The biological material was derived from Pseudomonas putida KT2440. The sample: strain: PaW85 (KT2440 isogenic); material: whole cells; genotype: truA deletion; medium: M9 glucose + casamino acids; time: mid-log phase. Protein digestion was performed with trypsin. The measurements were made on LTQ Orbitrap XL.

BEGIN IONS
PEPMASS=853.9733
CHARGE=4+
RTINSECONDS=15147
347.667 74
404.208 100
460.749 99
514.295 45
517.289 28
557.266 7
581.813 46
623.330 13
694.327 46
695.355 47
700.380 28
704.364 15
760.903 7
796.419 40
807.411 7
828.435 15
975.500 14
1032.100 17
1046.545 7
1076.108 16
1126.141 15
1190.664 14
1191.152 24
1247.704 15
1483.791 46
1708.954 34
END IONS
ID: RGDLDHILIETSGLALPKPLVQAFQWPEIR
ID confidence: confident, 99%
Modified residues: none
Theoretical neutral mass: 3411.8667 Da
From protein: Protein CobW (cobW, Q88H57)
Taxon: Pseudomonas putida
Observed mass: 3411.864 Da
Order not shown by the fragments: R1-D5, T11-S12, P17-K18, P19-Q22, P27-R30
Assignments:
- 514.30: y4
- 700.38: y5
- 828.44: y6
- 975.50: y7
- 1046.55: y8
- 1483.79: y12
- 1708.95: y14
- 1032.10: y18 2+
- 1126.14: y20 2+
- 1190.66: y21 2+
- 557.27: b5
- 694.33: b6
- 347.67: b6 2+
- 807.41: b7
- 404.21: b7 2+
- 460.75: b8 2+
- 517.29: b9 2+
- 581.81: b10 2+
- 704.36: b13 2+
- 760.90: b14 2+
- 796.42: b15 2+
- 623.33: b11-H2O 2+
- 695.36: b13-H2O 2+